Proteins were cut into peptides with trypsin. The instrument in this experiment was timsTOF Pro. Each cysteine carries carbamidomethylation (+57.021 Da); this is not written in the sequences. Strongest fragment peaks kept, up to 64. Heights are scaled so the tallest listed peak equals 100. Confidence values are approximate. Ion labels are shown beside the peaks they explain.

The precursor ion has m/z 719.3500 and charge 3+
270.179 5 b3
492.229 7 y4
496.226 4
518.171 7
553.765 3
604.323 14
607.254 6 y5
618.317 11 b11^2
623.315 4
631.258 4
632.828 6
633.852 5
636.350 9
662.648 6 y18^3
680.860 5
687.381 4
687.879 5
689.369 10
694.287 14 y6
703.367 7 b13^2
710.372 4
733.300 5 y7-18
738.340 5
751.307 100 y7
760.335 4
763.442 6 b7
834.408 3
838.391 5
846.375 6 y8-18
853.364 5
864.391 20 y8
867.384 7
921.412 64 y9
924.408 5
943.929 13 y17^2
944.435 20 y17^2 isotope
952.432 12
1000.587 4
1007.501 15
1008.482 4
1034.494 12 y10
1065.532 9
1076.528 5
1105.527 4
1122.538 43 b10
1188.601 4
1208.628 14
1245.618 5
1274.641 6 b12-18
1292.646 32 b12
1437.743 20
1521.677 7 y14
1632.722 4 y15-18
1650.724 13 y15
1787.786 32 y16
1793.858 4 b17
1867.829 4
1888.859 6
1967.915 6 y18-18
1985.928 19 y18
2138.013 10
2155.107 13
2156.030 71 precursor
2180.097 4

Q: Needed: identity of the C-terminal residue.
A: K (lysine).

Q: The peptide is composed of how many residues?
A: Its length is 20 residues.

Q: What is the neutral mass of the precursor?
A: The calculation (m/z − 1.00728) × 3 returns 2155.028 Da.

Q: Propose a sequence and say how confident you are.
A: AVVVHEKEDDLGLGSDEESK
Estimated confidence: very high